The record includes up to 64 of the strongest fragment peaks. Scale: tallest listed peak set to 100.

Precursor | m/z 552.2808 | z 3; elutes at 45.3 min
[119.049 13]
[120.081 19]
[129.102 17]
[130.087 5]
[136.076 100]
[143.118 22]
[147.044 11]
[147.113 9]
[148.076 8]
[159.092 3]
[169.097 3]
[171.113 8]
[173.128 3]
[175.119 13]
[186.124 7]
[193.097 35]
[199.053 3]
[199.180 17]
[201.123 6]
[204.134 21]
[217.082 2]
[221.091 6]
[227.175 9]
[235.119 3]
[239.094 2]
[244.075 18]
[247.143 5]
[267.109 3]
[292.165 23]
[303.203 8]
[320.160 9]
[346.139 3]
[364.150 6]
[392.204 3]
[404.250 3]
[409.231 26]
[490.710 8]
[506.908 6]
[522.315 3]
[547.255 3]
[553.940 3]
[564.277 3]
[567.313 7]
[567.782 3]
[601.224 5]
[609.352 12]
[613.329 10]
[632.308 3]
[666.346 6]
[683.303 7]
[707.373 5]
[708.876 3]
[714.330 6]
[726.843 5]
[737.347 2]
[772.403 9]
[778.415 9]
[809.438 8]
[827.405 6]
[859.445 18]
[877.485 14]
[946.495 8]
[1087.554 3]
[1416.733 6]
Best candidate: [Carbamidomethyl]-YVFTDISYSIPHR, good
Elemental formula: C77H111N19O22
Backbone bonds with an ion: 10 of 12
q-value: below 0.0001
Protein match: Small ribosomal subunit protein mS22 (MRPS22, P82650)
Location: 156-168
Taxon: Homo sapiens
Assigned peaks: 175.119 [y1] | 409.231 [y3] | 522.315 [y4] | 609.352 [y5] | 772.403 [y6] | 859.445 [y7] | 1087.554 [y9] | 221.091 [b1] | 320.160 [b2] | 683.303 [b5] | 392.204 [y3-NH3] | 1416.733 [y12-H2O] | 193.097 [a1] | 292.165 [a2] | 173.128 [internal IS-CO] | 201.123 [internal IS] | 217.082 [internal TD] | 235.119 [internal PH] | 247.143 [internal VF] | 346.139 [internal FTD-H2O] | 364.150 [internal FTD] | 120.081 [Imm-F] | 136.076 [Imm-Y]

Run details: Species: Homo sapiens. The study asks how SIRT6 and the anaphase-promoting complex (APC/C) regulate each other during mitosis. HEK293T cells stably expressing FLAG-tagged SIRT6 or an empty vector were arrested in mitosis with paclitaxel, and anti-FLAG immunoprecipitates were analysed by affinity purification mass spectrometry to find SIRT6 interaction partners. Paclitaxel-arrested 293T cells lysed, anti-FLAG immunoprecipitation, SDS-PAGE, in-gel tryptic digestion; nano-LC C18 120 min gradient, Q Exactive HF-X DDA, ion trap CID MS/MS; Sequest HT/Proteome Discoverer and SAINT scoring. Proteolysis was carried out with trypsin. The data were collected using HCD fragmentation.